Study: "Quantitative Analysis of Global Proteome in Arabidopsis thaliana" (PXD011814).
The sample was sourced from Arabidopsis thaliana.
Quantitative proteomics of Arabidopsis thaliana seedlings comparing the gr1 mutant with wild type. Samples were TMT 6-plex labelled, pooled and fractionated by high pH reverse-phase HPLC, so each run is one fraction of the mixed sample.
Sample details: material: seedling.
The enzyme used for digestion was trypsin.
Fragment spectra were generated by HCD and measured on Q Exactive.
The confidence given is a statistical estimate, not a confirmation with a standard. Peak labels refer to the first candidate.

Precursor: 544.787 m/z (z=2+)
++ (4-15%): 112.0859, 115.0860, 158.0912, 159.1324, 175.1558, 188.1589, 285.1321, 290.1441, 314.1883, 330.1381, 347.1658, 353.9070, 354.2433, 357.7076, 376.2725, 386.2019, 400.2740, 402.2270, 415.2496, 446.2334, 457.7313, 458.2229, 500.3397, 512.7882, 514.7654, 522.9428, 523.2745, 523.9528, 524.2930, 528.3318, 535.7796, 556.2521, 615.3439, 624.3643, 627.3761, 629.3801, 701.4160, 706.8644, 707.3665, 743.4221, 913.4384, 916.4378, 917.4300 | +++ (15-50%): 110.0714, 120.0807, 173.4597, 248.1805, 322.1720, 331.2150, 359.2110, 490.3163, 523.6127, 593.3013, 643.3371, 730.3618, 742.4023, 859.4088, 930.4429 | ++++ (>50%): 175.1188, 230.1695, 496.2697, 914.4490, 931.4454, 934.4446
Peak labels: 175.12 -> y1, 290.14 -> y2, 347.17 -> y3, 446.23 -> y4, 593.30 -> y5, 730.36 -> y6, 359.21 -> b1, 496.27 -> b2, 643.34 -> b3, 742.40 -> b4, 914.45 -> b6, 457.73 -> b6^2, 158.09 -> y1-17, 330.14 -> y3-17, 331.22 -> a1, 615.34 -> a3, 535.78 -> parent-18^2, 285.13 -> int(HF), 110.07 -> Imm-H, 112.09 -> Imm-R-17, 120.08 -> Imm-F, 230.17 -> cleaved tag
Best candidate: [TMT6plex]-EHFVGDR
Probability: 99%
Chemical formula: C45[13C]4H74N13[15N]O14 | Calculated mass: 1087.5613 Da | Bond coverage: 6 of 6 | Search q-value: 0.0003